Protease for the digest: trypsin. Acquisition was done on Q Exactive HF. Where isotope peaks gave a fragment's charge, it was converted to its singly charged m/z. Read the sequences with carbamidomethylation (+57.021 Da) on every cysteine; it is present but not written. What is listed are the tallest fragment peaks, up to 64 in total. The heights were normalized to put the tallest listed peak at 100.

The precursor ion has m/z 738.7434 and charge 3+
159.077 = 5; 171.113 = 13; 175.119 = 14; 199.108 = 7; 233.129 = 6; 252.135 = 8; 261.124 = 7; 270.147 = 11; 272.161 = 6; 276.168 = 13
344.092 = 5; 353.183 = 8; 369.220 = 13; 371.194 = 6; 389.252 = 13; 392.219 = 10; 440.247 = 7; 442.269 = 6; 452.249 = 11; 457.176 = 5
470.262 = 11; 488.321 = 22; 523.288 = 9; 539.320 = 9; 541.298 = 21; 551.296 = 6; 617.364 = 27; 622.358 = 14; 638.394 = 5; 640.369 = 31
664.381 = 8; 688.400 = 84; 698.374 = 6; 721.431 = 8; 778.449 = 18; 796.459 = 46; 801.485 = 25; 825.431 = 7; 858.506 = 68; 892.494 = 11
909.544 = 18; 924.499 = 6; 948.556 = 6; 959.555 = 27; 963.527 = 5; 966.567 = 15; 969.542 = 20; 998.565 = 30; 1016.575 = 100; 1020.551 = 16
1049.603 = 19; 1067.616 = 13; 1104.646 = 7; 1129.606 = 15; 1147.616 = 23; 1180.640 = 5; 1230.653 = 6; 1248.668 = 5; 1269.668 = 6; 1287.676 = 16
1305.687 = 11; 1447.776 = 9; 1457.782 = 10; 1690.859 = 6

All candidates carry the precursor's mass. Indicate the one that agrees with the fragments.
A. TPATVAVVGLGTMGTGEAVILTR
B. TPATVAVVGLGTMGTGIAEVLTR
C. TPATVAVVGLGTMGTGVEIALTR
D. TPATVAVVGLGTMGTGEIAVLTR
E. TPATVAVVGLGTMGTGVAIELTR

Option B: TPATVAVVGLGTMGTGIAEVLTR. The number of matched b and y ions is 20 for A, 23 for B, 20 for C, 21 for D and 20 for E.

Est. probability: 99%
Matched peaks: 159.077 (internal GT), 171.113 (a2), 175.119 (y1), 199.108 (b2), 252.135 (b3-H2O), 270.147 (b3), 272.161 (internal ATV), 276.168 (y2), 353.183 (b4-H2O), 371.194 (b4), 389.252 (y3), 442.269 (a5), 452.249 (b5-H2O), 470.262 (b5), 488.321 (y4), 523.288 (b6-H2O), 539.320 (internal PATVAV), 541.298 (b6), 617.364 (y5), 622.358 (b7-H2O), 640.369 (b7), 688.400 (y6), 721.431 (b8-H2O), 778.449 (b9-H2O), 796.459 (b9), 801.485 (y7), 858.506 (y8), 909.544 (b10), 948.556 (b11-H2O), 959.555 (y9), 966.567 (b11), 998.565 (y10-H2O), 1016.575 (y10), 1049.603 (b12-H2O), 1067.616 (b12), 1129.606 (y11-H2O), 1147.616 (y11), 1180.640 (b13-H2O), 1230.653 (y12-H2O), 1248.668 (y12), 1287.676 (y13-H2O), 1305.687 (y13), 1457.782 (y15-H2O)